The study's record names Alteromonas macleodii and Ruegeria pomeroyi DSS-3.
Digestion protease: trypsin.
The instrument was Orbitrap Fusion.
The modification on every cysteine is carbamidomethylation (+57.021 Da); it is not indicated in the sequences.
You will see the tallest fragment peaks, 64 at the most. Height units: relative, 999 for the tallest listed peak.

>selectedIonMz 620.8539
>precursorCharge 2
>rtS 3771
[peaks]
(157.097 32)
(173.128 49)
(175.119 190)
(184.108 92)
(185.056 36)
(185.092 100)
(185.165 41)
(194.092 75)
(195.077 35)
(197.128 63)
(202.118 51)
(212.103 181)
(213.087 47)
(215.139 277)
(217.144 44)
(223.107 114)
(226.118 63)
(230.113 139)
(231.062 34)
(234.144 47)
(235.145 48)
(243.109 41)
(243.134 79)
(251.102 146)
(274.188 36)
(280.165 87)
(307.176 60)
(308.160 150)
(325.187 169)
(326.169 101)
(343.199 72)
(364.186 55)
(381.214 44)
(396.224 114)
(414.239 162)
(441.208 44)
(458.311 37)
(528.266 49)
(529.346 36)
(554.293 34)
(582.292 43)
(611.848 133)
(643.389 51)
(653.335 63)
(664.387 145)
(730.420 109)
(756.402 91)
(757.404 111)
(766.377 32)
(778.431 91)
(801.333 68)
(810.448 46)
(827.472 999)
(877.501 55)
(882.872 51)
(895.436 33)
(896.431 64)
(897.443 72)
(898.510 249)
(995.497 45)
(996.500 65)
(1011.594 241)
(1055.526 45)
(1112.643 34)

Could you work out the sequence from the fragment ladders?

The precursor has m/z 620.8539 and charge 2+, which gives a neutral mass of 1239.693 Da.

Reading from the C-terminal end, the y series starts at water plus a proton (19.018):
y1 175.119: +156.101 = R
y2 274.188: +99.069 = V
y4 458.311: +184.123 = a gap that may be A + L/I (this step gives no order)
y5 529.346: +71.035 = A
y6 643.389: +114.043 = N
y7 730.420: +87.031 = S
y8 827.472: +97.052 = P
y9 898.510: +71.038 = A
y10 1011.594: +113.084 = L/I
y11 1112.643: +101.049 = T
From the last y ion up to MH+: 128.06 = Q

Series: b; read from: N-terminus; start: a proton (1.007):
b2 230.113: +229.106 = a gap that may be Q + T (this step gives no order)
b3 343.199: +113.086 = L/I
b4 414.239: +71.040 = A

What the steps support is QTLAPSNA[184.123 Da]VR; they leave the rest open. Each L may be isoleucine.

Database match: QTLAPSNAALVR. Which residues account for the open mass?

The gap of 184.123 is AL, calculated 184.121.
Peptide mass: 1239.694 Da (calculated).

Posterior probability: 99%
Ions assigned: PS-CO internal = 157.10, y1 = 175.12, PS internal = 185.09, TL-H2O internal = 197.13, a2 = 202.12, b2-H2O = 212.10, b2-NH3 = 213.09, TL internal = 215.14, b2 = 230.11, y2 = 274.19, b3-H2O = 325.19, b3-NH3 = 326.17, b3 = 343.20, b4-H2O = 396.22, b4 = 414.24, PSNAA internal = 441.21, y4 = 458.31, y5 = 529.35, PSNAAL internal = 554.29, prec-H2O²⁺ = 611.85, y6 = 643.39, y7 = 730.42, b8-NH3 = 766.38, y8-NH3 = 810.45, y8 = 827.47, y9 = 898.51, y10 = 1011.59, y11 = 1112.64